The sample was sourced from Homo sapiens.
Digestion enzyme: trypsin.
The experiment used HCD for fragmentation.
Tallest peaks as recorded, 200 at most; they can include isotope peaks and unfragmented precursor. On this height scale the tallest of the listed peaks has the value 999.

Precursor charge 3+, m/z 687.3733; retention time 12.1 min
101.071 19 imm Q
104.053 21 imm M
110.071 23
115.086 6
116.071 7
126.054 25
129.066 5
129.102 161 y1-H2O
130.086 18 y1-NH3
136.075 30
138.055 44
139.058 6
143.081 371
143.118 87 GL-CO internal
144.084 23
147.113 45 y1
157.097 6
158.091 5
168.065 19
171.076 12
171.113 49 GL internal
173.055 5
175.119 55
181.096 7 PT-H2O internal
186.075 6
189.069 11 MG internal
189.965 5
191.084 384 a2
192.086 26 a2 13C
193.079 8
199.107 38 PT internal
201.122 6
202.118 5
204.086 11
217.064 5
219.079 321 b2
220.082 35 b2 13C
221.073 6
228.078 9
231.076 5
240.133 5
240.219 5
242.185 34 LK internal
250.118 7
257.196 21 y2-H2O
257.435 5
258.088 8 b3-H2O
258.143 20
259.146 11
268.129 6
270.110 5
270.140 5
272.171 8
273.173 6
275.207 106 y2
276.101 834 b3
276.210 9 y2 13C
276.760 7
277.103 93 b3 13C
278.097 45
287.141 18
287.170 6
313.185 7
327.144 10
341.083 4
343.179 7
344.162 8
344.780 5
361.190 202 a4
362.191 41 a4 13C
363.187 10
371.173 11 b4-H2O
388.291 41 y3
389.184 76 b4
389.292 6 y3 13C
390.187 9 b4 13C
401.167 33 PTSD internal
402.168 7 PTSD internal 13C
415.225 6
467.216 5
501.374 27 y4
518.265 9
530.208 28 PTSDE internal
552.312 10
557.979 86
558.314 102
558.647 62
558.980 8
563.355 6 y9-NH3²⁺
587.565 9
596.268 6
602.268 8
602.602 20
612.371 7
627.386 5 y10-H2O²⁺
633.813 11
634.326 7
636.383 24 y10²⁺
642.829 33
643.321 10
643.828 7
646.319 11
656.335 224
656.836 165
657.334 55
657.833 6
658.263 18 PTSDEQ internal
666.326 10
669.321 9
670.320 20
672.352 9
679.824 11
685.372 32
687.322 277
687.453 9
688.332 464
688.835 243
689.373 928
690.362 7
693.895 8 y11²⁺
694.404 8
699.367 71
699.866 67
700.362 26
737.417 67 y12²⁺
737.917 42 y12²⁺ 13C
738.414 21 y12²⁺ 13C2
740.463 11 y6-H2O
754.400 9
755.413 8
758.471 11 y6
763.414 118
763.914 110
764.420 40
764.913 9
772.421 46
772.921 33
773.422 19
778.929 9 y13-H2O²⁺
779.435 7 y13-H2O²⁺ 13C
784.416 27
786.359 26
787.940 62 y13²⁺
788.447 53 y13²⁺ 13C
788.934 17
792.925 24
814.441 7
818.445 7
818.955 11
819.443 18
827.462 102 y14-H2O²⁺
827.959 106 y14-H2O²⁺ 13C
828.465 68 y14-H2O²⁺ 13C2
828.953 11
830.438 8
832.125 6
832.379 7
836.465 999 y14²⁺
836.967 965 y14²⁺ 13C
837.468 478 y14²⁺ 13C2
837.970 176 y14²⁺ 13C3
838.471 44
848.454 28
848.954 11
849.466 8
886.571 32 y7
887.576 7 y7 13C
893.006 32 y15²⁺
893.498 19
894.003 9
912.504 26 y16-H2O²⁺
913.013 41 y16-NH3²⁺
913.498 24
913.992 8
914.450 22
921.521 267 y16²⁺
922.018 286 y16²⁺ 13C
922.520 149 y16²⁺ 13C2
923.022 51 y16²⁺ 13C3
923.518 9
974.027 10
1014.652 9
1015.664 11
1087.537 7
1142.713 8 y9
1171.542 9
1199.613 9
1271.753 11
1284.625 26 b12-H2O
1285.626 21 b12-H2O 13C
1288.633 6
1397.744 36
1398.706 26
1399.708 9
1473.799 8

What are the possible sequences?
1. SMGLPTSDEQKKQEILKK (confidence 99%)

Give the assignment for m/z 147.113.
The signal at m/z 147.113 corresponds to y1, namely the last residue (K), charge 1+.

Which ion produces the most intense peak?
The signal at m/z 836.465 is annotated y14²⁺: the last 14 residues (PTSDEQKKQEILKK), charge 2+.

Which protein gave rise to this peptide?
Nuclear migration protein nudC (NUDC, Q9Y266), residues 298 to 315.